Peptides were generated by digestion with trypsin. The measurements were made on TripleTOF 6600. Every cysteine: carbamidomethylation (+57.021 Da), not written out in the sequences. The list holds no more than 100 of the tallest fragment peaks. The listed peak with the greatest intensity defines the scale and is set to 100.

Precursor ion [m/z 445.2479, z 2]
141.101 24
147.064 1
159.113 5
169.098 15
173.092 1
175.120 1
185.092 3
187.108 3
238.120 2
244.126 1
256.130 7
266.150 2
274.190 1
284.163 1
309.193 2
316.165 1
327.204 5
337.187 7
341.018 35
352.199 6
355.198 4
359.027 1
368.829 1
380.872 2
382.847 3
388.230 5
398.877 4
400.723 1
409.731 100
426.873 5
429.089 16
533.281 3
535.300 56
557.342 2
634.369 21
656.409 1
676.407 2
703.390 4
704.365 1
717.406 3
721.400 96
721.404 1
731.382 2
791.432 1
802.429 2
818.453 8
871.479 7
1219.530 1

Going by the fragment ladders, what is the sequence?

The precursor m/z of 445.2479 at charge 2+ translates to a neutral mass of 888.481 Da.

Starting from water plus a proton (19.018), the y series reads from the C-terminus:
y1 175.120: +156.102 = R
y2 274.190: +99.070 = V
y3 388.230: +114.040 = N
y4 535.300: +147.070 = F
y5 634.369: +99.069 = V
y6 721.400: +87.031 = S
y7 818.453: +97.053 = P
The whole peptide (MH+) lies 71.04 above the last y ion, matching A

The b series goes from the N-terminus, and its starting value is a proton (1.007):
b2 169.098: +168.091 = a gap that fits A + P (order open)
b3 256.130: +87.032 = S
b4 355.198: +99.068 = V

The sequence assigned to this spectrum is APSVFNVR, and its computed mass is 888.482 Da.

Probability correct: 99%
Fragment assignments:
409.731: y_7++
721.400: y_6
535.300: y_4
141.101: a_2
634.369: y_5
169.098: b_2
818.453: y_7
256.130: b_3
337.187: b_4-H2O
352.199: y_6-H2O++
388.230: y_3
159.113: internal SV-CO
327.204: a_4
703.390: y_6-H2O
355.198: b_4
185.092: internal PS
187.108: internal SV
238.120: b_3-H2O
266.150: internal PSV-H2O
175.120: y_1
274.190: y_2
400.723: y_7-H2O++
284.163: internal PSV